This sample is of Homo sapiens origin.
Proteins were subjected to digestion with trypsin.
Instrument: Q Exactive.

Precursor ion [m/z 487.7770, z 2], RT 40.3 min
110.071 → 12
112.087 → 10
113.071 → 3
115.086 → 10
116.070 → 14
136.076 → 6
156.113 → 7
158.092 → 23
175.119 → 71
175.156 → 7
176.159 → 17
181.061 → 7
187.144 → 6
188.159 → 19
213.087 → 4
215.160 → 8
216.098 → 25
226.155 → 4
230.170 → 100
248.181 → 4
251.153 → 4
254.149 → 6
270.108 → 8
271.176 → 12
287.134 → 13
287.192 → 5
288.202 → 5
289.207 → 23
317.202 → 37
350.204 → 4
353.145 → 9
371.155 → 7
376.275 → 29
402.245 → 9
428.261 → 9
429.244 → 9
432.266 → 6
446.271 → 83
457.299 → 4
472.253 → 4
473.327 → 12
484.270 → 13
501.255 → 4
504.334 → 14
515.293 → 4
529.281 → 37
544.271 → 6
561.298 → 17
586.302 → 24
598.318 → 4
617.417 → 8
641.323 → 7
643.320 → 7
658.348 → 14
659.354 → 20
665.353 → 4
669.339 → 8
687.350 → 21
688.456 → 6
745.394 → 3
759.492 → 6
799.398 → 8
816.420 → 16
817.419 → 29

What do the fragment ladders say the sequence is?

The neutral mass of the precursor (m/z 487.7770, 2+) is 973.539 Da.

Reading the y ions from the C-terminus, with water plus a proton (19.018) as the start:
y1 175.119: +156.101 = R
y2 288.202: +113.083 = L/I
y4 446.271: +158.069 = a gap (could be A + S, or G + T, in either order)
y5 561.298: +115.027 = a mass that would fit D
y6 658.348: +97.050 = P
Step from the final y ion to the whole peptide (MH+): 316.20 = S with the terminal +229.16

b ladder from the N-terminus, baseline proton = 1.007:
b1 317.202: +316.195 = S with the terminal +229.16
b3 529.281: +212.079 = a gap (could be D + P, in either order)
b4 586.302: +57.021 = G
b5 687.350: +101.048 = T
Beyond the last b ion, up to the whole peptide (MH+, less water): 269.19 = a gap (could be L/I + R, in either order)

So far the sequence reads (tmt)-SP[115.027]GTLR, with masses in place of the unread parts. L = Leu or Ile.

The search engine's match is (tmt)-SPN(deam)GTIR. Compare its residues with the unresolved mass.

- N(deam): calculated 115.027, observed 115.027
Whole peptide: calculated 973.540 Da, measured 973.539.

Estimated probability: 0.99
Peak annotations: 112.087 = immonium R-NH3 | 158.092 = y1-NH3 | 175.119 = y1 | 213.087 = int(PN(deam)) | 230.170 = whole tag | 270.108 = int(PN(deam)G) | 271.176 = y2-NH3 | 288.202 = y2 | 289.207 = a1 | 317.202 = b1 | 371.155 = int(PN(deam)GT) | 428.261 = y4-H2O | 429.244 = y4-NH3 | 446.271 = y4 | 529.281 = b3 | 544.271 = y5-NH3 | 561.298 = y5 | 586.302 = b4 | 641.323 = y6-NH3 | 658.348 = y6 | 659.354 = a5 | 669.339 = b5-H2O | 687.350 = b5